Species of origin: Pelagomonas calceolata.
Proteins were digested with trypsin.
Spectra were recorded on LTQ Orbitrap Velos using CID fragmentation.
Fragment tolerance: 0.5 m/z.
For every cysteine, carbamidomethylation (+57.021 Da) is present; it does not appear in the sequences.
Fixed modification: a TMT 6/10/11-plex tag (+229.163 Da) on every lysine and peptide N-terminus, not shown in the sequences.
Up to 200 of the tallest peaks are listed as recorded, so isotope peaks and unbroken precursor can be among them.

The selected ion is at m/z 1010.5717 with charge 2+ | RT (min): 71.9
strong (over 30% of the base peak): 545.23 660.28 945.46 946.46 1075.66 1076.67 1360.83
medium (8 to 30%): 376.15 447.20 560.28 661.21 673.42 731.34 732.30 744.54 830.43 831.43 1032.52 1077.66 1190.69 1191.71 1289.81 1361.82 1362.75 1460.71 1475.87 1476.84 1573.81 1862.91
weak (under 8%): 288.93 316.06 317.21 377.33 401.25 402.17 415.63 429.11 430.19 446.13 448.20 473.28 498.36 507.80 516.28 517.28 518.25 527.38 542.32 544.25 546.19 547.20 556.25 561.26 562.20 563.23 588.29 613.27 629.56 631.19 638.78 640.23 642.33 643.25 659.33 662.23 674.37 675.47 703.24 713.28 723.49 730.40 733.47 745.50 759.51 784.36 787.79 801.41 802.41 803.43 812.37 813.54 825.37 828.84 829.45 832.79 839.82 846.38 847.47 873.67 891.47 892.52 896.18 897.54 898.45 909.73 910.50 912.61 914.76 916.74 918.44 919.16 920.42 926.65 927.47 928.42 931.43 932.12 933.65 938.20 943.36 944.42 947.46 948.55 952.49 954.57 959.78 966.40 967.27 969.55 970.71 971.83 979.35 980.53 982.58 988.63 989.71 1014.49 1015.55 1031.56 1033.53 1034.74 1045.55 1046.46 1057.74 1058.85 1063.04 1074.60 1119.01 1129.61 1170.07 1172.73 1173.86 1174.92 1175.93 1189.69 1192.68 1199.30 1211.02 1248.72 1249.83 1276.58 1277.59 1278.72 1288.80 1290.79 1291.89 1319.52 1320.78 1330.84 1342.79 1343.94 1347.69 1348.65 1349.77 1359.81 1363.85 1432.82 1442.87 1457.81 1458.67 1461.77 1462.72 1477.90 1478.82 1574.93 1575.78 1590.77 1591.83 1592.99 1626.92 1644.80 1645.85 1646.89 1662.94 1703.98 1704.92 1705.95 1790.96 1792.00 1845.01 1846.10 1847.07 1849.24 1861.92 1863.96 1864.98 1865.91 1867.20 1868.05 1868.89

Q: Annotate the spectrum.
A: 376.15 = y1 +K, 447.20 = y2 +A, 560.28 = y3 +L, 673.42 = y4 +L, 744.54 = y5 +A, 891.47 = y6 +F, 1075.66 = y8 +SP, 1190.69 = y9 +D, 1289.81 = y10 +V, 1360.83 = y11 +A, 1475.87 = y12 +D, 1590.77 = y13 +D, 1703.98 = y14 +L, 317.21 = b1 +S, 545.23 = b3 +LD, 660.28 = b4 +D, 731.34 = b5 +A, 830.43 = b6 +V, 945.46 = b7 +D, 1032.52 = b8 +S, 1276.58 = b10 +PF, 1347.69 = b11 +A, 1460.71 = b12 +L, 1573.81 = b13 +L, 1644.80 = b14 +A, 1057.74 = y8-18, 1457.81 = y12-18, 642.33 = b4-18, 927.47 = b7-18, 1014.49 = b8-18, 802.41 = a6, 377.33 = y1 isotope, 448.20 = y2 isotope, 546.19 = b3 isotope, 561.26 = y3 isotope, 643.25 = b4-18 isotope, 661.21 = b4 isotope, 674.37 = y4 isotope, 732.30 = b5 isotope, 745.50 = y5 isotope, 831.43 = b6 isotope, 892.52 = y6 isotope, 928.42 = b7-18 isotope, 946.46 = b7 isotope, 1015.55 = b8-18 isotope, 1033.53 = b8 isotope, 1058.85 = y8-18 isotope, 1076.67 = y8 isotope, 1191.71 = y9 isotope, 1277.59 = b10 isotope, 1290.79 = y10 isotope, 1348.65 = b11 isotope, 1361.82 = y11 isotope, 1458.67 = y12-18 isotope, 1461.77 = b12 isotope, 1476.84 = y12 isotope, 1574.93 = b13 isotope, 1591.83 = y13 isotope, 1645.85 = b14 isotope, 1704.92 = y14 isotope

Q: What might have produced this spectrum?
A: SLDDAVDSPFALLAK (0.99)

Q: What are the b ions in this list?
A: b1, b3, b4, b5, b6, b7, b8, b10, b11, b12, b13 and b14.

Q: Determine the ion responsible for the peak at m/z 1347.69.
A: The peak at m/z 1347.69 comes from b11, that is, the first 11 residues (SLDDAVDSPFA), charge 1+.